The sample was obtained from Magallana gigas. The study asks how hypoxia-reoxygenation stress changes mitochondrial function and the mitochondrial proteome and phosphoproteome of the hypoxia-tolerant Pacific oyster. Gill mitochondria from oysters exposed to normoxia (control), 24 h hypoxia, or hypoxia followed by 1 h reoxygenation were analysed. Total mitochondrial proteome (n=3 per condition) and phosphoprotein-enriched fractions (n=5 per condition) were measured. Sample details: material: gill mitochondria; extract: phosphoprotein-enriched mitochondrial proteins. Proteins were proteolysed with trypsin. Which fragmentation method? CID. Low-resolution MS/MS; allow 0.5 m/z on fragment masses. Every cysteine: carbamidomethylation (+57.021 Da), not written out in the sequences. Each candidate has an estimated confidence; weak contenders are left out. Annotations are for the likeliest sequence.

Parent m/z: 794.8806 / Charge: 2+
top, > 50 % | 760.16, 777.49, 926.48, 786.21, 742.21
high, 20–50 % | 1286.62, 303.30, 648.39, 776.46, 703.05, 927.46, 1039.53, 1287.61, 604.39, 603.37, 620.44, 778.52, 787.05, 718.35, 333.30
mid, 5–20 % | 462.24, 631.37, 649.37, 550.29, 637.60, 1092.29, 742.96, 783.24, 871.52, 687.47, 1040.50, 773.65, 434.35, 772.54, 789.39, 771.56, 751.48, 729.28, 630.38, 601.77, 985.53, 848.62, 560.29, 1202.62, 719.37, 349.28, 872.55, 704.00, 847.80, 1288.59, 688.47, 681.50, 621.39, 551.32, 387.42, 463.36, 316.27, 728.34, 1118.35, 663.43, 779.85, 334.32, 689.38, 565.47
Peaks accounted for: 303.30 y2 +QR; 604.39 y5 +GED; 718.35 y6 +N; 789.39 y7 +A; 926.48 y8 +H; 1039.53 y9 +L; 1202.62 y10 +Y; 601.77 y10(2+); 637.60 y11(2+) +A; 703.05 y12(2+) +M; 316.27 b3 +AIM; 387.42 b4 +A; 550.29 b5 +Y; 663.43 b6 +L; 871.52 b8 +HA; 985.53 b9 +N; 1286.62 b12 +GED; 786.21 parent-H2O(2+); 551.32 b5 iso1; 719.37 y6 iso1; 872.55 b8 iso1; 927.46 y8 iso1; 1040.50 y9 iso1; 1287.61 b12 iso1
Assignment: AIMAYLHANGEDQR, 0.99
Chemical formula: C67H105N21O22S | Theoretical neutral mass: 1587.7464 Da | Share of listed intensity explained: 42% | Cleavages seen: 9 of 13 | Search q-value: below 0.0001